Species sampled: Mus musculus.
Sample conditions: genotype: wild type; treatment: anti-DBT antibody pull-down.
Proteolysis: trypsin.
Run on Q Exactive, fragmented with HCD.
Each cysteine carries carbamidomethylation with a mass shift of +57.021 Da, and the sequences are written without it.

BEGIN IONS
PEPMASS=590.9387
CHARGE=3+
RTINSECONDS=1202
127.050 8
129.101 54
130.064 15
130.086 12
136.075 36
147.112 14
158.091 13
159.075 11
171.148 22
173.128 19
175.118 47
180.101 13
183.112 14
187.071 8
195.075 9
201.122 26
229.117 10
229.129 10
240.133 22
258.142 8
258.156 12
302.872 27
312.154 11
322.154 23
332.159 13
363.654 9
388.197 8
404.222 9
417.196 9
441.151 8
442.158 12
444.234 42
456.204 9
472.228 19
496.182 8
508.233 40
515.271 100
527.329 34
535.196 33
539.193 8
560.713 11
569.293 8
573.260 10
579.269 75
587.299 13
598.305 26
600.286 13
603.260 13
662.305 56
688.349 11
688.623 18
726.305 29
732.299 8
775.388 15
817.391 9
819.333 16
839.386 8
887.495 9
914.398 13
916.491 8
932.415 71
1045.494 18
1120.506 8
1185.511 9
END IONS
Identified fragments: 175.118 -> y1; 322.154 -> y2; 508.233 -> y3; 579.269 -> y4; 726.305 -> y5; 363.654 -> y5^2; 839.386 -> y6; 201.122 -> b2; 587.299 -> b5; 688.349 -> b6; 817.391 -> b7; 932.415 -> b8; 1045.494 -> b9; 158.091 -> y1-NH3; 258.156 -> y2-CH4SO; 444.234 -> y3-CH4SO; 515.271 -> y4-CH4SO; 662.305 -> y5-CH4SO; 775.388 -> y6-CH4SO; 1120.506 -> y9-CH4SO; 183.112 -> b2-H2O; 312.154 -> b3-H2O; 569.293 -> b5-H2O; 914.398 -> b8-H2O; 173.128 -> a2
Top candidate: LSEKETEDLM[+15.9949]AWM[+15.9949]R
Est. probability: 0.99
Modifications: oxidation on M10 and oxidation on M13 | Formula: C74H119N19O27S2 | Error: -1.2 ppm | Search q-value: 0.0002 | From protein: Heat shock protein 75 kDa, mitochondrial (Trap1, Q9CQN1) | Protein positions: 576-589 | Measured neutral mass: 1769.794 Da